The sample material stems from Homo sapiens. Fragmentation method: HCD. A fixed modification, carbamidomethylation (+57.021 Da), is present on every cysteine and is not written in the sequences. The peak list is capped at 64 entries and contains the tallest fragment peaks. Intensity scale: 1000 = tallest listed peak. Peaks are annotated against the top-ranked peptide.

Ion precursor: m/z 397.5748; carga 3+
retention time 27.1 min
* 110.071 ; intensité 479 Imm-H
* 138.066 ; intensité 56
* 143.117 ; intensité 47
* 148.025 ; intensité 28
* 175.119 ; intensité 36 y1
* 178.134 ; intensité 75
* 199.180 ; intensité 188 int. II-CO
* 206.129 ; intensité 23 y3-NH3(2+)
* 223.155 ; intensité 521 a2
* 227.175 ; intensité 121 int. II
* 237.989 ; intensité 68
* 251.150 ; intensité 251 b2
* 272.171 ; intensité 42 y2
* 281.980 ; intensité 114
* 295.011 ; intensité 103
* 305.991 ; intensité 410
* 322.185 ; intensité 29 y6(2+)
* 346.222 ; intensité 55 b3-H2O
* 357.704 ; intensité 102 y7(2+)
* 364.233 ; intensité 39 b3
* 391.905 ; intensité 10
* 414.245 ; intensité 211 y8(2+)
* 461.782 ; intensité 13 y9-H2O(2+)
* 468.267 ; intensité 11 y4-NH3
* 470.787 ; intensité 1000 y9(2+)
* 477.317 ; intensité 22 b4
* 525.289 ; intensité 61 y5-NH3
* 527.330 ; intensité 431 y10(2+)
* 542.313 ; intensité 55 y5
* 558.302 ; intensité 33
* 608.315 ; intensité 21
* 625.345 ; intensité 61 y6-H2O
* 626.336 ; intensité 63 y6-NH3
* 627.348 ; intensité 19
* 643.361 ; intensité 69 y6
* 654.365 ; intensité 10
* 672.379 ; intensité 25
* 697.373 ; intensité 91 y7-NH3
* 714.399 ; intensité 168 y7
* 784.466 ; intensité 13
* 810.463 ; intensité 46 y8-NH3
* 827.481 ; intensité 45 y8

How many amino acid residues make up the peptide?
A total of 11 residues.

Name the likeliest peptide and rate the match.
HIIIATGGRPR
Estimated confidence: confident

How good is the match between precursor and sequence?
Since the calculated m/z is 397.5754, the error works out to -1.5 ppm.

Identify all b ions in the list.
b2, b3 and b4.

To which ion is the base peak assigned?
Peak m/z 470.787 -> y9(2+): the last 9 residues (IIATGGRPR), charge 2+.

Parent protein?
Thioredoxin reductase 2, mitochondrial (TXNRD2, Q9NNW7), residues 183 to 193.